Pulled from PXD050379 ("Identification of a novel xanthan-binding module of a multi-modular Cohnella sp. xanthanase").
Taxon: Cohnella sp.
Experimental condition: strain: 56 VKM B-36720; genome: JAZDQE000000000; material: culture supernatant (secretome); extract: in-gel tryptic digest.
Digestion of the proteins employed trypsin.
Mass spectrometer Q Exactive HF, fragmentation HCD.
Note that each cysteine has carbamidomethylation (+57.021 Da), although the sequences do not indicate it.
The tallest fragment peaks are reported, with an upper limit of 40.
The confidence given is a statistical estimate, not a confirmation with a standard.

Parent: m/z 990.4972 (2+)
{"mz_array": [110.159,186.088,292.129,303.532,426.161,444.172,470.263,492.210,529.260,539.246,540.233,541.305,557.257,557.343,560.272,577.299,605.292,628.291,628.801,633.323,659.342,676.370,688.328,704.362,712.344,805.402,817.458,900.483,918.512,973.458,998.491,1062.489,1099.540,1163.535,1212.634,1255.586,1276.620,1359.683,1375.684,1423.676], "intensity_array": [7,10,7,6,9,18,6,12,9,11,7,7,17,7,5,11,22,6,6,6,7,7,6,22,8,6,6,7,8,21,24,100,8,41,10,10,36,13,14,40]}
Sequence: AYGAELVLTPGSEGM[+15.9949]NGAVK 90%
PTMs: oxidation on M15 | Chemical formula: C85H138N22O30S | Theoretical neutral mass: 1978.9670 Da | Precursor error: +6.5 ppm | Bonds covered: 6 of 19 | Measured neutral mass: 1978.980 Da | Order not fixed by the main ion series: A1-G3, A4-E5, P10-K20
Fragment ions: 1062.49 = y11 | 1163.54 = y12 | 1276.62 = y13 | 1375.68 = y14 | 292.13 = b3 | 492.21 = b5 | 605.29 = b6 | 704.36 = b7 | 998.49 = y11-CH4SO | 1099.54 = y12-CH4SO | 900.48 = b9-H2O | 577.30 = a6 | 676.37 = a7